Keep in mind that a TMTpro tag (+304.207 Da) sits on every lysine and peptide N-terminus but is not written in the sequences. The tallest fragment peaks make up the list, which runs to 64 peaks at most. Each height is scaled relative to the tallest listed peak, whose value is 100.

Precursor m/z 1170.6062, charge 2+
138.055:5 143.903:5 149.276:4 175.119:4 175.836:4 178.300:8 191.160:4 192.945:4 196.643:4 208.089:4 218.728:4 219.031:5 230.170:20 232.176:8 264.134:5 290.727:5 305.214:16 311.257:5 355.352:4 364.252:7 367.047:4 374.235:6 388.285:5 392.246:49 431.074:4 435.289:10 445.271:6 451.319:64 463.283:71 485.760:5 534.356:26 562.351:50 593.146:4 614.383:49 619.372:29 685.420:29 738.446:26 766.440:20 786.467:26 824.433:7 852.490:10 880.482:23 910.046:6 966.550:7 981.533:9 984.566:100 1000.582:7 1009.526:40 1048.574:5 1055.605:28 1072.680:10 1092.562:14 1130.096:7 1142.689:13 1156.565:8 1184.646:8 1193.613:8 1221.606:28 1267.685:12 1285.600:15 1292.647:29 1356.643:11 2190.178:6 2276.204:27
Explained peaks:
y1: 451.319
y2: 614.383
y3: 685.420
y4: 786.467
y6: 984.566
y7: 1055.605
y8: 1184.646
b1: 392.246
b2: 463.283
b3: 562.351
b4: 619.372
b5: 766.440
b6: 880.482
b7: 1009.526
b8: 1156.565
b9: 1285.600
b10: 1356.643
y6-H2O: 966.550
y9-CH4SO: 1267.685
b2-H2O: 445.271
b8-CH4SO: 1092.562
b9-CH4SO: 1221.606
b10-CH4SO: 1292.647
a1: 364.252
a2: 435.289
a3: 534.356
a5: 738.446
a6: 852.490
a7: 981.533
tag ion: 305.214
Interpretation: SAVGFNEM[+15.9949]EAPTTAYK [0.99]
Formula: C91[13C]14H164N20[15N]4O33S | Theoretical neutral mass: 2339.1964 Da | Precursor error: +0.6 ppm | Matched intensity: 78% | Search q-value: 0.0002 | Protein's organism: Mus musculus | Neutral mass: 2339.198 Da

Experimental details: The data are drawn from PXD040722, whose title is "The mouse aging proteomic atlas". The sample analysed here came from Mus musculus. Proteins were proteolysed with trypsin. Run on Orbitrap Fusion Lumos.